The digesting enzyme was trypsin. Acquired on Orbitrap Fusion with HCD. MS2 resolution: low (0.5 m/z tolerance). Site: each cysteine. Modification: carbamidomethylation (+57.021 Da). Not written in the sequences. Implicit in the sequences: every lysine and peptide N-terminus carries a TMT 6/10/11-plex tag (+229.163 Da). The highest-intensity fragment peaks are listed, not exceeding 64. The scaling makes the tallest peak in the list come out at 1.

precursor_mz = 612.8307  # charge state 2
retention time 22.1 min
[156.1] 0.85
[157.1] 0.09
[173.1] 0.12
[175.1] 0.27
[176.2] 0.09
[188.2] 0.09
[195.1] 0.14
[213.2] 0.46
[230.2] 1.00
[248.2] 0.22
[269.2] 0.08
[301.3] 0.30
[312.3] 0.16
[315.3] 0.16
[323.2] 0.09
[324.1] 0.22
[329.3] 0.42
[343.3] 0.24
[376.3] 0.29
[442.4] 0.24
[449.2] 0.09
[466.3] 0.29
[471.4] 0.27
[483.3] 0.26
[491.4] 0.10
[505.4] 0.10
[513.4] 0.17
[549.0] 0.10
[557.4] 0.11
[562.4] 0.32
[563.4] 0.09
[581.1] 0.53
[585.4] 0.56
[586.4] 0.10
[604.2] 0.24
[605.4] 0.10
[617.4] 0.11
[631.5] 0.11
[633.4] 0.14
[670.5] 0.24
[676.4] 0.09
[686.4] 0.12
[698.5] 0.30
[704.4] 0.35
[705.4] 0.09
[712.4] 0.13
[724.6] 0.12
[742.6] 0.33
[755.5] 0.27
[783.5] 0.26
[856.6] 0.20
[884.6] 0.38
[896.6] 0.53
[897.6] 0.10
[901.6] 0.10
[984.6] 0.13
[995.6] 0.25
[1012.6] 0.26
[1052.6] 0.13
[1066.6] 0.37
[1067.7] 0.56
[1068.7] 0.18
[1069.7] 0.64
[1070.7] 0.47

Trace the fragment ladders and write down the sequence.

Precursor (2+) at m/z 612.8307: neutral mass 1223.647 Da.

From a start of one proton (1.007), the b ions read from the N-terminal end:
b1 343.3: +342.3 = L/I with the terminal +229.16
b2 471.4: +128.1 = Q
b3 585.4: +114.0 = N
b4 698.5: +113.1 = L/I
b5 755.5: +57.0 = G
b6 884.6: +129.1 = E
b7 1012.6: +128.0 = Q
b8 1069.7: +57.1 = G
Remaining mass between the last b ion and MH+ - H2O: 136.9 = H

The assignment is IQNIGEQGH, and calculation gives its mass as 1223.646 Da. The masses do not tell L from I, so that choice is not read from the ladders.

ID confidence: 99%
Fragment assignments: 156.1 [y1] | 195.1 [y2-18] | 213.2 [y2] | 315.3 [a1] | 323.2 [y3-18] | 343.3 [b1] | 471.4 [b2] | 557.4 [a3] | 585.4 [b3] | 586.4 [b3 iso1] | 670.5 [a4] | 698.5 [b4] | 755.5 [b5] | 856.6 [a6] | 884.6 [b6] | 984.6 [a7] | 995.6 [b7-17] | 1012.6 [b7] | 1052.6 [b8-17] | 1069.7 [b8] | 1070.7 [b8 iso1]